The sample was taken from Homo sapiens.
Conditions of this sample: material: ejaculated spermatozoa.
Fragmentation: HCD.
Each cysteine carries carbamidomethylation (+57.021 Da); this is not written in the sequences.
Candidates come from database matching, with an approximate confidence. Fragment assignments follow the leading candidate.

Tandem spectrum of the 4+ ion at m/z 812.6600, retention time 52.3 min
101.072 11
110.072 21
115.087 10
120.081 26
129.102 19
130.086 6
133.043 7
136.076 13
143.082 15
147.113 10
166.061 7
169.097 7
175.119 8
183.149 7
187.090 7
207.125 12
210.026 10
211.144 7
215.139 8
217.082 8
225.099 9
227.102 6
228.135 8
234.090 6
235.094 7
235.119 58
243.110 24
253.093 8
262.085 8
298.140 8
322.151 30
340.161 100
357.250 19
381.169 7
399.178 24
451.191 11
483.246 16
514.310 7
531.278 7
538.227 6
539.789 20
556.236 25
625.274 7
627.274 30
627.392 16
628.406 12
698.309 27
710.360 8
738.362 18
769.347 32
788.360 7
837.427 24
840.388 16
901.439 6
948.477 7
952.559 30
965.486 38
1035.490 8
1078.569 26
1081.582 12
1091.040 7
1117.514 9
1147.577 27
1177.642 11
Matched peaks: 101.072 is immonium Q, 110.072 is immonium H, 115.087 is int AA-CO, 120.081 is immonium F, 143.082 is int AA, 207.125 is int HP-CO, 217.082 is int SE, 225.099 is y2-H2O, 227.102 is int PE, 228.135 is int VQ, 235.119 is int HP, 243.110 is y2, 322.151 is y3-H2O, 340.161 is y3, 381.169 is b3-H2O, 399.178 is b3, 451.191 is y4-H2O, 483.246 is b8++, 531.278 is b9-NH3++, 538.227 is y5-H2O, 539.789 is b9++, 556.236 is y5, 625.274 is b5, 627.274 is y6, 698.309 is y7, 710.360 is a6, 738.362 is b6, 769.347 is y8, 837.427 is b7, 840.388 is y9, 965.486 is b8, 1035.490 is y20++, 1078.569 is b9, 1147.577 is b20++, 1177.642 is b10
Top candidate: FNHPEIVQLVSELEAERSTNIAAAASEPHS picked at isotope +1, 90%
Modifications: none | Molecular formula: C140H220N40O49 | Calculated mass: 3245.5953 Da | Backbone bonds with an ion: 15 of 29 | Organism: Homo sapiens | Measured neutral mass: 3246.611 Da (M+1 peak) | Residues whose order the peaks leave open: F1-H3, P4-E5, S11-N20, S26-E27, H29-S30